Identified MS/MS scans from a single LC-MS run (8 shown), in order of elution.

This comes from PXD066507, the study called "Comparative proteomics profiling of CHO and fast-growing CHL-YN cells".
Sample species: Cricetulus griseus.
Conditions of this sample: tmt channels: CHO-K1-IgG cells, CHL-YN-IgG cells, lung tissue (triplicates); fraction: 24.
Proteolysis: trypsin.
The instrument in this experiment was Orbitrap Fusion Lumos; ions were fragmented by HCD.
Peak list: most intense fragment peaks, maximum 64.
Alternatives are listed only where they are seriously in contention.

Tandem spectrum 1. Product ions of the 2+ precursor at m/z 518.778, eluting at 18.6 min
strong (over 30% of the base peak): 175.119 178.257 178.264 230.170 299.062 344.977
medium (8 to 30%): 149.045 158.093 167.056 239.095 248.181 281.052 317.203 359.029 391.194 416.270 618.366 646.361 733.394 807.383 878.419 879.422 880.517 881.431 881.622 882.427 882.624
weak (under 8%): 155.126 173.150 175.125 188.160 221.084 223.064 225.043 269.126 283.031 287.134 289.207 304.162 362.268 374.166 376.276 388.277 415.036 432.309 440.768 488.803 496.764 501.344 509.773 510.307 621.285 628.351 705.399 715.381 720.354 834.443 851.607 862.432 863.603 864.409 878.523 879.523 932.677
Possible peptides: {"(+229.16)-SVTESER": "fairly high, 95%"}
PTMs: a TMT 6/10/11-plex tag on the N-terminus; Order not shown by the fragments: T3-E4
Matched peaks:
175.12 y(1)
230.17 tag ion
646.36 b(4)
733.39 b(5)
391.19 y(3)
416.27 b(2)
618.37 a(4)
158.09 y(1)-NH3
317.20 b(1)
862.43 b(6)
715.38 b(5)-H2O
621.29 y(5)
289.21 a(1)
720.35 y(6)
834.44 a(6)
705.40 a(5)
304.16 y(2)
374.17 y(3)-NH3
628.35 b(4)-H2O
509.77 p-H2O++
287.13 y(2)-NH3
388.28 a(2)

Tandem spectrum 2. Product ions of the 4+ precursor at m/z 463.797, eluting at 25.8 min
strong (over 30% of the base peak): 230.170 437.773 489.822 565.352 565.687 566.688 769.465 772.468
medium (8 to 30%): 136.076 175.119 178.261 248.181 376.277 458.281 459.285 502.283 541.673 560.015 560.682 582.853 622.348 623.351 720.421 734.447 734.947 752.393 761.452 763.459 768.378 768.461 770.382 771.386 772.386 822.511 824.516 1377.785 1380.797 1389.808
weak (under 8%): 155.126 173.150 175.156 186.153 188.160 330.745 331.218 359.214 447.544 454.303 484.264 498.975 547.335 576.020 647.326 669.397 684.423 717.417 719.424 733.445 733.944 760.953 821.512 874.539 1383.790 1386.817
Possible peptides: {"(+229.16)-TK(+229.16)ADASSK(+229.16)K(+229.16)": "fairly high, 90%"}
PTMs: a TMT 6/10/11-plex tag on the N-terminus, a TMT 6/10/11-plex tag on K2, a TMT 6/10/11-plex tag on K8 and a TMT 6/10/11-plex tag on K9; Protein: Structural maintenance of chromosomes protein (Smc2, A0A9J7JAN7); Species: Cricetulus griseus; Order not shown by the fragments: S6-K8
Matched peaks:
230.17 tag ion
437.77 b(4)++
489.82 y(5)++
376.28 y(1)
582.85 y(7)++
874.54 b(4)
331.22 b(1)
547.34 y(6)++
454.30 y(4)++

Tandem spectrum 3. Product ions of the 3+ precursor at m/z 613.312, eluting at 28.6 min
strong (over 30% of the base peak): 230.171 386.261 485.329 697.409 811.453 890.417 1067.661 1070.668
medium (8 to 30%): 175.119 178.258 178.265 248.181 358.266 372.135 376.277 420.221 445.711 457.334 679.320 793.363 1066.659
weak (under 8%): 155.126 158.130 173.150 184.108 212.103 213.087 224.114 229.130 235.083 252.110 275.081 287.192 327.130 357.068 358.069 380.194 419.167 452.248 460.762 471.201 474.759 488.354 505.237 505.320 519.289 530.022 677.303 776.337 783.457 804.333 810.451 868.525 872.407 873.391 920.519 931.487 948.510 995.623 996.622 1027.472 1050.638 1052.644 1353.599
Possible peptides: {"(+229.16)-GVVPDNHPNC(+57.02)VSSAR": "high, 99%"}
PTMs: a TMT 6/10/11-plex tag on the N-terminus and carbamidomethylation on C10; Protein: 2-hydroxyacyl-CoA lyase 1 (Hacl1, A0A9J7F2L4); Species: Cricetulus griseus; Order not shown by the fragments: P4-D5, S12-A14
Matched peaks:
890.42 y(8)
485.33 b(3)
811.45 b(6)
697.41 b(5)
230.17 tag ion
386.26 b(2)
793.36 y(7)
679.32 y(6)
420.22 y(4)
175.12 y(1)
457.33 a(3)
372.14 int(PNC(+57.02))
445.71 y(8)++
358.27 a(2)
519.29 y(5)
776.34 y(7)-NH3
873.39 y(8)-NH3
212.10 int(PN)
948.51 b(7)
252.11 int(NH)
327.13 int(PDN)
287.19 b(1)
1353.60 y(12)
783.46 a(6)
224.11 int(NH-CO)
920.52 a(7)
872.41 y(8)-H2O
213.09 int(PD)
471.20 int(PNC(+57.02)V)
1027.47 y(9)
505.24 y(9)-H2O++
474.76 b(7)++
229.13 y(2)-NH3
931.49 b(7)-NH3
275.08 int(NC(+57.02))
184.11 int(PN-CO)
677.30 y(12)++

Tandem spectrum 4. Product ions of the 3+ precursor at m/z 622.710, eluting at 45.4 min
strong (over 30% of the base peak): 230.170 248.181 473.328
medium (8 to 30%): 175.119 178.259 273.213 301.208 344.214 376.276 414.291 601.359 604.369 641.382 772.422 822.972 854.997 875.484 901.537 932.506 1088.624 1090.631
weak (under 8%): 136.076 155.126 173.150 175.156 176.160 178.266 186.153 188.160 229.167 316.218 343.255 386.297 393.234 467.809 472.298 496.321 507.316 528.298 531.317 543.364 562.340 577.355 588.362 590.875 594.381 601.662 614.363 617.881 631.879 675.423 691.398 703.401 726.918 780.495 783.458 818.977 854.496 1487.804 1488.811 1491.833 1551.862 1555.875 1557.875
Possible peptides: {"(+229.16)-AIYK(+229.16)GPSSPMK(+229.16)": "high, 99%"}
PTMs: a TMT 6/10/11-plex tag on the N-terminus, a TMT 6/10/11-plex tag on K4 and a TMT 6/10/11-plex tag on K11; Order not shown by the fragments: P6-S7
Matched peaks:
230.17 tag ion
376.28 y(1)
604.37 y(3)
301.21 b(1)
932.51 y(7)
414.29 b(2)
273.21 a(1)
875.48 y(6)
726.92 y(9)++
631.88 b(8)++
577.36 b(3)
386.30 a(2)
136.08 immonium Y
691.40 y(4)
588.36 b(7)++
783.46 y(10)++
467.81 b(4)++
507.32 y(2)
496.32 b(5)++

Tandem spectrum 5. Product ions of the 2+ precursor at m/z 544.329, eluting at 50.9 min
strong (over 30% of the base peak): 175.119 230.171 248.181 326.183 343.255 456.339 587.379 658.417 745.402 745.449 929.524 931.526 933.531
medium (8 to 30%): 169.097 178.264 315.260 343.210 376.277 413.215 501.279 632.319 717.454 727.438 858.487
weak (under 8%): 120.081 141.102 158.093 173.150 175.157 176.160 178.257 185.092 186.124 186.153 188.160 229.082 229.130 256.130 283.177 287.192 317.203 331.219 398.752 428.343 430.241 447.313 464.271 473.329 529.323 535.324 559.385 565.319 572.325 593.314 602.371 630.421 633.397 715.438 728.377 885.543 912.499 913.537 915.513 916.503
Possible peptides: {"(+229.16)-LLMASPAR": "high, 99%"}
PTMs: a TMT 6/10/11-plex tag on the N-terminus; Protein: Importin-4 isoform X1 (Ipo4, A0A9J7HGI5); Species: Cricetulus griseus; Order not shown by the fragments: P6-A7
Matched peaks:
230.17 tag ion
745.45 b(5)
175.12 y(1)
658.42 b(4)
745.40 y(7)
587.38 b(3)
326.18 y(3)-NH3
343.26 b(1)
456.34 b(2)
315.26 a(1)
632.32 y(6)
727.44 b(5)-H2O
169.10 int(PA)
343.21 y(3)
413.22 y(4)-NH3
717.45 a(5)
501.28 y(5)
158.09 y(1)-NH3
229.13 y(2)-NH3
430.24 y(4)
141.10 int(PA-CO)
913.54 b(7)
535.32 p-H2O++
428.34 a(2)
630.42 a(4)
559.39 a(3)
885.54 a(7)
256.13 int(ASP)
185.09 int(SP)
728.38 y(7)-NH3

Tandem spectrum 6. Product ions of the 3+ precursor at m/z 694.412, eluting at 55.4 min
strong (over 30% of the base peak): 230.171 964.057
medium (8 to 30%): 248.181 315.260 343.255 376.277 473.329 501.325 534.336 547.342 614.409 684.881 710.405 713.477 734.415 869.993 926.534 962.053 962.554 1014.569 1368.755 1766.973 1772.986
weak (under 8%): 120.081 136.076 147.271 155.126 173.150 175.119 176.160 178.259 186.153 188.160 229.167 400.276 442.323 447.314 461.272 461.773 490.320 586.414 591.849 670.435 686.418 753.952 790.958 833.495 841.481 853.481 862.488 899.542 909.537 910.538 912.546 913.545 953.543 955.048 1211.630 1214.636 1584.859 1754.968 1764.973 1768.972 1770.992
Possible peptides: {"(+229.16)-LGTLVGEDK(+229.16)YGNK(+229.16)": "high, 99%"}
PTMs: a TMT 6/10/11-plex tag on the N-terminus, a TMT 6/10/11-plex tag on K9 and a TMT 6/10/11-plex tag on K13; Order not shown by the fragments: G6-E7
Matched peaks:
230.17 tag ion
534.34 y(5)++
376.28 y(1)
1014.57 b(8)
343.26 b(1)
614.41 b(4)
547.34 y(3)
501.33 b(3)
315.26 a(1)
710.41 y(4)
869.99 y(12)++
713.48 b(5)
1368.76 y(8)
473.33 a(3)
684.88 y(8)++
734.42 y(9)++
400.28 b(2)
586.41 a(4)
790.96 y(10)++
591.85 y(6)++
899.54 b(7)
490.32 y(2)
686.42 b(9)++
841.48 y(11)++
853.48 b(12)++
136.08 immonium Y

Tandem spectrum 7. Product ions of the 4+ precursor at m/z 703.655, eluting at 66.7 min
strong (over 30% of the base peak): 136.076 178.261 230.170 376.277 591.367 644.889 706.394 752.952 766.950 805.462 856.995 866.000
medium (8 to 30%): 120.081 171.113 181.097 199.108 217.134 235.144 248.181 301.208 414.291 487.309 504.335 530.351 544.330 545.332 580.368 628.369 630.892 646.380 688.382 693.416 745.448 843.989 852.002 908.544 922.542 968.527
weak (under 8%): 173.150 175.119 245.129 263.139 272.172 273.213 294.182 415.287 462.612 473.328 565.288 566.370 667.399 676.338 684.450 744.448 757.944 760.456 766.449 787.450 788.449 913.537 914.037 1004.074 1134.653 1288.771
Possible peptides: {"(+229.16)-ALMTVGK(+229.16)EPFPTIYVDSQK(+229.16)": "high, 99%"}
PTMs: a TMT 6/10/11-plex tag on the N-terminus, a TMT 6/10/11-plex tag on K7 and a TMT 6/10/11-plex tag on K19; Order not shown by the fragments: G6-K7, P11-T12
Matched peaks:
766.95 b(10)++
644.89 b(8)++
706.39 y(4)
376.28 y(1)
230.17 tag ion
857.00 b(12)-H2O++
591.37 y(3)
866.00 b(12)++
136.08 immonium Y
805.46 y(5)
504.34 y(2)
646.38 b(4)
968.53 y(6)
545.33 b(3)
580.37 b(7)++
693.42 b(9)++
922.54 b(13)++
414.29 b(2)
301.21 b(1)
487.31 y(2)-NH3
181.10 int(PT-H2O)
745.45 b(5)
235.14 int(YV-CO)
688.38 y(4)-H2O
199.11 int(PT)
120.08 immonium F
628.37 b(4)-H2O
217.13 int(PF-CO)
544.33 int(GK(+229.16)E)
171.11 int(PT-CO)
914.04 b(13)-NH3++
1288.77 b(8)
913.54 b(13)-H2O++
273.21 a(1)
1004.07 b(14)++
787.45 y(5)-H2O
415.29 int(GK(+229.16))
245.13 int(PF)
263.14 int(YV)
757.94 b(10)-H2O++

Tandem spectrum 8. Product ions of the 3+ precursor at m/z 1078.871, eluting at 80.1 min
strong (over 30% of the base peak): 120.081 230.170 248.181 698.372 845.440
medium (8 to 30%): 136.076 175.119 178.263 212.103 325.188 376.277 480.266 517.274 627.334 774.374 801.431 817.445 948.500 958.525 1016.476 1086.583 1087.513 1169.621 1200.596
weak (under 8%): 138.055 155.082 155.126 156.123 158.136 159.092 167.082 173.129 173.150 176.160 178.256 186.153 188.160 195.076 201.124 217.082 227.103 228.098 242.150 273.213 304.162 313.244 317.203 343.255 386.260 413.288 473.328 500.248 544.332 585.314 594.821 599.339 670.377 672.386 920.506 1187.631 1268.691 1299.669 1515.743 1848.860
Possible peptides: {"(+229.16)-SYFAFLQTVTGSGMSEVIANQGAENVER": "high, 99%"}
PTMs: a TMT 6/10/11-plex tag on the N-terminus; Protein: Exportin-T (Xpot, G3H9J8); Species: Cricetulus griseus; Order not shown by the fragments: V9-M14, S15-E16, N20-Q21, G22-E24, N25-V26
Matched peaks:
230.17 tag ion
845.44 b(5)
698.37 b(4)
120.08 immonium F
958.53 b(6)
175.12 y(1)
1087.51 y(10)
627.33 b(3)
1086.58 b(7)
136.08 immonium Y
1200.60 y(11)
774.37 y(7)
480.27 b(2)
1016.48 y(9)
1169.62 b(8)-H2O
517.27 y(4)
817.45 a(5)
1187.63 b(8)
201.12 int(TV)
1515.74 y(14)
1299.67 y(12)
304.16 y(2)
317.20 b(1)
242.15 int(LQ)
1268.69 b(9)-H2O
217.08 int(SE)
670.38 a(4)
173.13 int(TV-CO)
500.25 y(4)-NH3
599.34 a(3)